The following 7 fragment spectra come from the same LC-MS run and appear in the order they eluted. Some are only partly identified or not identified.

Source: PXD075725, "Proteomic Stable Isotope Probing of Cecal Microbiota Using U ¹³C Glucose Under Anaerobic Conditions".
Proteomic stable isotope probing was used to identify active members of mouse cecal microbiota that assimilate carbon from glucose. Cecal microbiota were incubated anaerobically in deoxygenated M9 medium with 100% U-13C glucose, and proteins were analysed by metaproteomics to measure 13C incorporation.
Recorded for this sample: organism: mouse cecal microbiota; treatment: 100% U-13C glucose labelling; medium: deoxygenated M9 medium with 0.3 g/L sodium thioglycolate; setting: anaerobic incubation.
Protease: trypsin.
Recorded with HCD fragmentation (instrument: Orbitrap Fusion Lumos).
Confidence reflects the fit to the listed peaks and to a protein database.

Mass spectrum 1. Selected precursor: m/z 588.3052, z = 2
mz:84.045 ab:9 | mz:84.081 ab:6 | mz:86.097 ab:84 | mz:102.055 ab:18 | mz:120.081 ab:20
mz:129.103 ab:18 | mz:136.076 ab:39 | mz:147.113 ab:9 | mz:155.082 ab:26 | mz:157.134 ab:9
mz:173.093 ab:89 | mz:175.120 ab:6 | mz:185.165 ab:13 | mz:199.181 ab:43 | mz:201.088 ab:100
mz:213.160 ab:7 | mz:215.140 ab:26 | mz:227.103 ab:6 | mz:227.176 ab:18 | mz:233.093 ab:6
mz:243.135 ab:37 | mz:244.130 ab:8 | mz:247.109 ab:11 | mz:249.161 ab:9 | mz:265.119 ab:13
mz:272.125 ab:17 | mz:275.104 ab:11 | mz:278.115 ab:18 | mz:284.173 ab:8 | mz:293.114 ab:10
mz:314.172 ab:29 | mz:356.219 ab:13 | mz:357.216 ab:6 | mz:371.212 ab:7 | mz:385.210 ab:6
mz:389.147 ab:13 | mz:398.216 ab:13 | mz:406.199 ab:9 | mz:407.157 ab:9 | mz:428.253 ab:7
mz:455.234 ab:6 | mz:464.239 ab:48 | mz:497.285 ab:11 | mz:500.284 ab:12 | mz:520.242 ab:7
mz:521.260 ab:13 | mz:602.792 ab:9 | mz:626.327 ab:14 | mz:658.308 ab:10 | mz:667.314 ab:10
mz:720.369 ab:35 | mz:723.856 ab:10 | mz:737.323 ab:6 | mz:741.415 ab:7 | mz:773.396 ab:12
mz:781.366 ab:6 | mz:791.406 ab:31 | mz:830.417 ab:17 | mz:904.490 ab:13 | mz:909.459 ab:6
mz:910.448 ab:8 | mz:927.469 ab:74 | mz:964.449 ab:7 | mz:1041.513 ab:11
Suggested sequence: N(deam)GVLAGYPVER
Confidence: fair, 75%
Matched peaks: 175.120 -> y1 | 500.284 -> y4 | 720.369 -> y6 | 791.406 -> y7 | 904.490 -> y8 | 272.125 -> b3 | 385.210 -> b4 | 244.130 -> a3 | 357.216 -> a4 | 84.045 -> E-18 immonium | 86.097 -> L/I immonium | 102.055 -> E immonium | 136.076 -> Y immonium

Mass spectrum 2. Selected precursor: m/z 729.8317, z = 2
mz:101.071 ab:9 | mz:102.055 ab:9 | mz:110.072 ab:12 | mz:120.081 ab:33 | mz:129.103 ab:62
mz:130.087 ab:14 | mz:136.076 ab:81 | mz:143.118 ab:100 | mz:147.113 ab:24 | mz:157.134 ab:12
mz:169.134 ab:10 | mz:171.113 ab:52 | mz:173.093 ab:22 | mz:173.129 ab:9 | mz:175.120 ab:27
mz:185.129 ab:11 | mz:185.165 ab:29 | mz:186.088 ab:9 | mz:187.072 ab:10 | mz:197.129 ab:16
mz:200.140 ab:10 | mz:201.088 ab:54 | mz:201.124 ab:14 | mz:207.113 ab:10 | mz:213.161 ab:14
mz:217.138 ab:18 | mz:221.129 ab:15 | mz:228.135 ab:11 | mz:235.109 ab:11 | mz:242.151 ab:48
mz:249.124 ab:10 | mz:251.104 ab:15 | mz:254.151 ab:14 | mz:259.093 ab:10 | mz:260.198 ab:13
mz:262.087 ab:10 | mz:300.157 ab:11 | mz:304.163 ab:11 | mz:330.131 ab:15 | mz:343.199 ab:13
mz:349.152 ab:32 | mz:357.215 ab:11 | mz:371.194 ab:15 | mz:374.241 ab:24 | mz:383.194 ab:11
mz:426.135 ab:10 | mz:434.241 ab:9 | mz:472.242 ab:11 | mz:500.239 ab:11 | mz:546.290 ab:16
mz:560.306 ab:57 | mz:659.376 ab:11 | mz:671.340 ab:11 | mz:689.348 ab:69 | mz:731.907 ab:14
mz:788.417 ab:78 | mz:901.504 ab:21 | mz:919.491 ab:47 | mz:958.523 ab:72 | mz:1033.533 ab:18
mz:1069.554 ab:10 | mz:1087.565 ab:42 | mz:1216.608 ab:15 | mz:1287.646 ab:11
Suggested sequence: DYM(ox)NPYILEER
Confidence: good, 85%
Modified residues: oxidation on M3
Monoisotopic mass: 1457.6497 Da
Bonds covered: 6 of 10
Matched peaks: 175.120 -> y1 | 304.163 -> y2 | 546.290 -> y4 | 659.376 -> y5 | 919.491 -> y7 | 1033.533 -> y8 | 426.135 -> b3 | 251.104 -> a2 | 102.055 -> E immonium | 136.076 -> Y immonium

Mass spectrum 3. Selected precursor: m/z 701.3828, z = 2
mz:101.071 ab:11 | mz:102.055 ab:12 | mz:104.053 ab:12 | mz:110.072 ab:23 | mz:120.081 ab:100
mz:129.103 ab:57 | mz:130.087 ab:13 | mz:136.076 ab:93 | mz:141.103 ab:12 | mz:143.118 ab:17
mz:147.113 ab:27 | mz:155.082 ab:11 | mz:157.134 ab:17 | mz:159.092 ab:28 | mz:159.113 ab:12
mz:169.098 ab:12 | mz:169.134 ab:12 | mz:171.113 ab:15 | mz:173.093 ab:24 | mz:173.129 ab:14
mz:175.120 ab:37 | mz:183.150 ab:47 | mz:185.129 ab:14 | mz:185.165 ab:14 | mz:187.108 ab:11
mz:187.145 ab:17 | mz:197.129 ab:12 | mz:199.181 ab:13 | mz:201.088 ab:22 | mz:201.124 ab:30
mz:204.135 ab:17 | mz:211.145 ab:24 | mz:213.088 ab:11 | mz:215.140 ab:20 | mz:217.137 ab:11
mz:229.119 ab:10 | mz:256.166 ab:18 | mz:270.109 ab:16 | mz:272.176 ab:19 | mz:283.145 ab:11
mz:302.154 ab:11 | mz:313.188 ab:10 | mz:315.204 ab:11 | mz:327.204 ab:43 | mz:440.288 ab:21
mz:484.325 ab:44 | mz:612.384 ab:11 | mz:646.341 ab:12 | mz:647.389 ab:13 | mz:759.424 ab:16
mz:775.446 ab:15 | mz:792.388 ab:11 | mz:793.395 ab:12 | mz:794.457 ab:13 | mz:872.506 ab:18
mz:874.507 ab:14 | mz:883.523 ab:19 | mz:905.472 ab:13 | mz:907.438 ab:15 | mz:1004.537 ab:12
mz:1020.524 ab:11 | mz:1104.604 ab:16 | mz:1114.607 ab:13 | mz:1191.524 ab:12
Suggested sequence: VSTGGGALLEAIEGK
Confidence: good, 90%
Modified residues: none
Monoisotopic mass: 1400.7511 Da
Bonds covered: 7 of 14
Matched peaks: 147.113 -> y1 | 204.135 -> y2 | 646.341 -> y6 | 759.424 -> y7 | 872.506 -> y8 | 1114.607 -> y12 | 187.108 -> b2 | 129.103 -> y1-18 | 130.087 -> y1-17 | 169.098 -> b2-18 | 159.113 -> a2 | 102.055 -> E immonium

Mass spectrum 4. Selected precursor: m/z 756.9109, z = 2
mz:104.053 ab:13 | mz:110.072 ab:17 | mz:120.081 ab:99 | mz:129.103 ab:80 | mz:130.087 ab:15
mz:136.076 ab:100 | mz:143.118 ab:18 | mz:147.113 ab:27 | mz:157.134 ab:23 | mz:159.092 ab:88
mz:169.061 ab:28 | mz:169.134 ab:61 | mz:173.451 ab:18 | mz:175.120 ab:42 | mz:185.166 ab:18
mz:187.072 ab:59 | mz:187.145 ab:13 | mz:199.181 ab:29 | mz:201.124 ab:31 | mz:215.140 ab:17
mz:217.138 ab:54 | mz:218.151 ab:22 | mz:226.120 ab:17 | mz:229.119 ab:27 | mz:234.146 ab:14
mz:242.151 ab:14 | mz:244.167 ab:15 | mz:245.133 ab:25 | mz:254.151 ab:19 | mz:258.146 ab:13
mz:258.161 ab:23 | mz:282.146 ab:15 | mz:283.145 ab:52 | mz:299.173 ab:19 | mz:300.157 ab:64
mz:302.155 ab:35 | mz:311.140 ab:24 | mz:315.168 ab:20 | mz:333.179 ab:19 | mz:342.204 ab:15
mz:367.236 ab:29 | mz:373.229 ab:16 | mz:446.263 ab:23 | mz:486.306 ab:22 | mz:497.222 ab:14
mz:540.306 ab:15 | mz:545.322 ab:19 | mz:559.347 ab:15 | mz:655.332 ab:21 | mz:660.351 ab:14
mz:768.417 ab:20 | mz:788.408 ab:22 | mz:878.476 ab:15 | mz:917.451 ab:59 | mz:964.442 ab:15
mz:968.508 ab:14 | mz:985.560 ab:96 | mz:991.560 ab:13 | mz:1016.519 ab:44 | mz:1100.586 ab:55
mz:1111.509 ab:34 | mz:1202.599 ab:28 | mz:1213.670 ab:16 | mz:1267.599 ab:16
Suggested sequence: no reliable match

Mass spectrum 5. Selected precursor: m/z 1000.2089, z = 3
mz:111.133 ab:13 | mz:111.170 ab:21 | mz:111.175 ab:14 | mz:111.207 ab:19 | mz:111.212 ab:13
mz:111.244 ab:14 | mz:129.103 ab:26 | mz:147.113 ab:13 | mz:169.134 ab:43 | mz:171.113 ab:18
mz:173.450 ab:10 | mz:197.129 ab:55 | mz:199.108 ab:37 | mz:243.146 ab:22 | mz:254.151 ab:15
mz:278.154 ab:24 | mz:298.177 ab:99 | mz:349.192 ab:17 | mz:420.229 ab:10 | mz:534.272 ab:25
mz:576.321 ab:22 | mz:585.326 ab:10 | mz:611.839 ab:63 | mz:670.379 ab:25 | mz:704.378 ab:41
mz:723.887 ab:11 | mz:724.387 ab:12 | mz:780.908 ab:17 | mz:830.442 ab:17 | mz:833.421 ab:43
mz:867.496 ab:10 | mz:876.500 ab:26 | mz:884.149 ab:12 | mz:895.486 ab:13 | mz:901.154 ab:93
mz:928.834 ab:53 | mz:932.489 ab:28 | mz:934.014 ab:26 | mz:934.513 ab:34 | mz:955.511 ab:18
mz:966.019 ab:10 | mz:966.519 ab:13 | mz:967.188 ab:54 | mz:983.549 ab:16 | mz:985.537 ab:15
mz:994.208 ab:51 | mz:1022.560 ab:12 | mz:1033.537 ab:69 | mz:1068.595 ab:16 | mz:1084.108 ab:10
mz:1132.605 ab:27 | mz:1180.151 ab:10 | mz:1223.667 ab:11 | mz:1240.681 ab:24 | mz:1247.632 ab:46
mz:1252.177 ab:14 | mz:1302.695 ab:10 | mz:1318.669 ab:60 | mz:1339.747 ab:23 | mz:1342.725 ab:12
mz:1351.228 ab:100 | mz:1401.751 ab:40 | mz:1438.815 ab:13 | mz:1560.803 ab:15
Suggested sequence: unidentified

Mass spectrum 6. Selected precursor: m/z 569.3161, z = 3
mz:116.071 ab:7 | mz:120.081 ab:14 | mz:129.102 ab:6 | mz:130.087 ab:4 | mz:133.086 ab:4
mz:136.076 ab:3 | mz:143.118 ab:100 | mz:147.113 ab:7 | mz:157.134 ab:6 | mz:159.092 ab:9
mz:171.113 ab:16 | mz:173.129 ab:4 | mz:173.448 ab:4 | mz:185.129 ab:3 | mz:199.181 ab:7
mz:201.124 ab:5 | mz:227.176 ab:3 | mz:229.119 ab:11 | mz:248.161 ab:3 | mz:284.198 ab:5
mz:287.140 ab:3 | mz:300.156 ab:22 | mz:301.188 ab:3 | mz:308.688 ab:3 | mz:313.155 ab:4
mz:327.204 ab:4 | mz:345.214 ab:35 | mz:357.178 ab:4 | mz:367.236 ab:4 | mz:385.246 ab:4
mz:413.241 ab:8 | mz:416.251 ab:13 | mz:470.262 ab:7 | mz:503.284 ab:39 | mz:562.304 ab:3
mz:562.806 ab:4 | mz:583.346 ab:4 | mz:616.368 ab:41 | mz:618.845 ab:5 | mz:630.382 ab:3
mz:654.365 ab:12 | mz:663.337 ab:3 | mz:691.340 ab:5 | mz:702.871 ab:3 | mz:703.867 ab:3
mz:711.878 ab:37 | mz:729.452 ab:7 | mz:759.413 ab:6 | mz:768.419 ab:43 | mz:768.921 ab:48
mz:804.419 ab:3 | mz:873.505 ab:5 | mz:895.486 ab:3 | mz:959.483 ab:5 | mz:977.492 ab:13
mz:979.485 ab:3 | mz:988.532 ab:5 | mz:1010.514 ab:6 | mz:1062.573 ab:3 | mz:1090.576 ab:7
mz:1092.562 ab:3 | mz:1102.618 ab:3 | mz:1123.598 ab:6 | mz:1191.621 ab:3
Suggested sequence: GIIDAILDGSILSAPTK, carrying a sodium ion in place of a proton (+21.982 Da) at an undetermined site
Confidence: good, 90%
Matched peaks: 147.113 -> y1 | 248.161 -> y2 | 345.214 -> y3 | 416.251 -> y4 | 503.284 -> y5 | 616.368 -> y6 | 308.688 -> y6^2 | 729.452 -> y7 | 873.505 -> y9 | 1010.514 -> y10 | 1123.598 -> y11 | 562.304 -> y11^2 | 618.845 -> y12^2 | 654.365 -> y13^2 | 711.878 -> y14^2 | 768.419 -> y15^2 | 171.113 -> b2 | 284.198 -> b3 | 470.262 -> b5 | 583.346 -> b6 | 977.492 -> b10 | 1090.576 -> b11 | 129.102 -> y1-18 | 130.087 -> y1-17 | 116.071 -> y2-17^2 | 327.204 -> y3-18 | 702.871 -> y14-18^2 | 759.413 -> y15-18^2 | 959.483 -> b10-18 | 143.118 -> a2 | 157.134 -> AI-28 internal | 173.129 -> SI-28 internal | 185.129 -> AI internal | 199.181 -> II-28 internal | 201.124 -> SI internal | 227.176 -> II internal | 229.119 -> ID internal | 300.156 -> IDA internal | 357.178 -> SAPT internal | 385.246 -> ILSA internal | 413.241 -> IIDA internal | 768.921 -> y15^2+i

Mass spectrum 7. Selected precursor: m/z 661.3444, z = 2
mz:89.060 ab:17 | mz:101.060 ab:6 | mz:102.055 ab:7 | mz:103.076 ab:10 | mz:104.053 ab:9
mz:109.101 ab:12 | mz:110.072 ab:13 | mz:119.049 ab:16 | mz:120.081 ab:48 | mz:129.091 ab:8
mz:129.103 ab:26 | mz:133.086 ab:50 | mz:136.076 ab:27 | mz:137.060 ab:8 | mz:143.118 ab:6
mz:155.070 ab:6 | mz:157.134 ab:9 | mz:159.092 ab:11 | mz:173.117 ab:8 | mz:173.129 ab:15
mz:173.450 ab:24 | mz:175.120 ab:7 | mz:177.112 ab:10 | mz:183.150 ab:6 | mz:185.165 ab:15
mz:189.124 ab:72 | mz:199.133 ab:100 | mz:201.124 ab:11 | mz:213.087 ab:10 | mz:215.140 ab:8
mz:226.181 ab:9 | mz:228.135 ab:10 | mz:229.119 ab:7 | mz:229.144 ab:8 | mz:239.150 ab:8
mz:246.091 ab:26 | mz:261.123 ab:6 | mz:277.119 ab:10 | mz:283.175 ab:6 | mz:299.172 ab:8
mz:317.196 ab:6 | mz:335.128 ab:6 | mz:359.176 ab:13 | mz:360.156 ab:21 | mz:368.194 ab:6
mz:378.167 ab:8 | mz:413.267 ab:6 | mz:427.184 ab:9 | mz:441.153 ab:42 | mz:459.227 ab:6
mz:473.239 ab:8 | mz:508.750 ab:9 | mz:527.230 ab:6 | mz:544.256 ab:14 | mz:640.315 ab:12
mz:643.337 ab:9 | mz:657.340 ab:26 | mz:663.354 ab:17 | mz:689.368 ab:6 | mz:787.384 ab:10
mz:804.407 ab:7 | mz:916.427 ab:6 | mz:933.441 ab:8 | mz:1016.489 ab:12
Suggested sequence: MNLGQIFETVLG
Confidence: firm, 99%
Modified residues: none
Monoisotopic mass: 1320.6748 Da
Bonds covered: 6 of 11
Matched peaks: 189.124 -> y2 | 246.091 -> b2 | 359.176 -> b3 | 544.256 -> b5 | 657.340 -> b6 | 804.407 -> b7 | 527.230 -> b5-17 | 640.315 -> b6-17 | 787.384 -> b7-17 | 916.427 -> b8-17 | 1016.489 -> b9-18 | 299.172 -> LGQ internal | 360.156 -> FET-18 internal | 378.167 -> FET internal | 102.055 -> E immonium | 104.053 -> M immonium | 120.081 -> F immonium